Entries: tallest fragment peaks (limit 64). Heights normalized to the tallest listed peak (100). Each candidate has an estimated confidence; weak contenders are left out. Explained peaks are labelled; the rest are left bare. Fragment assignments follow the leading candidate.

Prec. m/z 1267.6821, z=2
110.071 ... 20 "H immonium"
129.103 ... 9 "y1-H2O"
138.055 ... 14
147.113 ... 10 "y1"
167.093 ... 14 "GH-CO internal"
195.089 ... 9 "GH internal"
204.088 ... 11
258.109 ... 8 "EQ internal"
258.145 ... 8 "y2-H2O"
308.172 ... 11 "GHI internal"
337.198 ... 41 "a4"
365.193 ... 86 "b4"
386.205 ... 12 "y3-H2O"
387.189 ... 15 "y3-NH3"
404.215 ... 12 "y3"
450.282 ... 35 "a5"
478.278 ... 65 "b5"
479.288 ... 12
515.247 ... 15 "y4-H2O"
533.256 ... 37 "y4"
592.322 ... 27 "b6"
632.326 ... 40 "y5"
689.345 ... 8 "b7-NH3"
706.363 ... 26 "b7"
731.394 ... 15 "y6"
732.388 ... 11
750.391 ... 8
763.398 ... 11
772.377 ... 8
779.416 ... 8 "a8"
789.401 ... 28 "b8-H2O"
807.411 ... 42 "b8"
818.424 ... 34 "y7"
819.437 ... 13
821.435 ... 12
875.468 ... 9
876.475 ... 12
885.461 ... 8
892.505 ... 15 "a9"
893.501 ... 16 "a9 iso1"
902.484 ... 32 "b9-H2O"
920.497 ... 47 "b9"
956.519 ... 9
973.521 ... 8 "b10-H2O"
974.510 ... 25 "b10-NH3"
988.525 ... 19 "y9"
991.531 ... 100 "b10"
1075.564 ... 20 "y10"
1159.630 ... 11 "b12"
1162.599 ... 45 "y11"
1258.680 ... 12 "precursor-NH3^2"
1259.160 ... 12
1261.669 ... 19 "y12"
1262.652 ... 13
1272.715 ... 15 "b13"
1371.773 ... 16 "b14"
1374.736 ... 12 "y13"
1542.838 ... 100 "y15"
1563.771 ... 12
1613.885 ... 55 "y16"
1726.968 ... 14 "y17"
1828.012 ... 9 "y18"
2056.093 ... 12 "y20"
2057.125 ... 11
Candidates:
1) AVGHINNTIAPALVSSGLSVVEQEK at M+1: secure
Molecular formula: C110H185N31O37 | Explained intensity: 87% | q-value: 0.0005 | Protein: phosphopyruvate hydratase (ENO2, G1SK04) | Protein positions: 65-89 | Organism: Oryctolagus cuniculus | Observed mass: 2533.350 Da (M+1 peak) | Order not shown by the fragments: A1-H4, P11-A12, G17-L18, Q23-E24

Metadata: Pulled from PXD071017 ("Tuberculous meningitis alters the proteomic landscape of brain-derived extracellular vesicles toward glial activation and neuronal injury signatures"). Species sampled: Oryctolagus cuniculus. Sample conditions: material: brain-derived extracellular vesicles. The digest was prepared with trypsin. MS instrument: Orbitrap Exploris 240.